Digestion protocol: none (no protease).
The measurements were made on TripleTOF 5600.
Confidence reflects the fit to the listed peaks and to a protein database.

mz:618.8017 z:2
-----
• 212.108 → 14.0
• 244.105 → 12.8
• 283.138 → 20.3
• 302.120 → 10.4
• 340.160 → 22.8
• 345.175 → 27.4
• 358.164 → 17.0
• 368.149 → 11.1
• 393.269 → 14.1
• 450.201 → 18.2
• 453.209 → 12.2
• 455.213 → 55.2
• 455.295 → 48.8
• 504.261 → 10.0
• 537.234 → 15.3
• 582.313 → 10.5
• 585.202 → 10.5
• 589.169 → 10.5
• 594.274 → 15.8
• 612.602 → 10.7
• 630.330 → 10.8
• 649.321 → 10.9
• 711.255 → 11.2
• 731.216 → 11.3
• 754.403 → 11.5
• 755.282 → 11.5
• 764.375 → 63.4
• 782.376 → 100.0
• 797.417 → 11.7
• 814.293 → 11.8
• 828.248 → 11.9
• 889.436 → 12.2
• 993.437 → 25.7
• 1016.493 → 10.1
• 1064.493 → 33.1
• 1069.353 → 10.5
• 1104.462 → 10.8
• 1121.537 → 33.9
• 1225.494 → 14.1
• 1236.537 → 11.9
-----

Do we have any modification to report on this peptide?
No modification to report.

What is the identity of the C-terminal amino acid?
Proline (P)

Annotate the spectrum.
[(358.164, "y5"), (455.213, "y6 +P"), (212.108, "b3 +GPG"), (283.138, "b4 +A"), (340.160, "b5 +G"), (782.376, "b11"), (993.437, "b14 +PGG"), (1064.493, "b15 +A"), (1121.537, "b16 +G"), (450.201, "b7-H2O"), (594.274, "b9-H2O"), (764.375, "b11-H2O")]

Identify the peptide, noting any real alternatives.
GPGAGGAGSAVPGGAGP (high, 99%)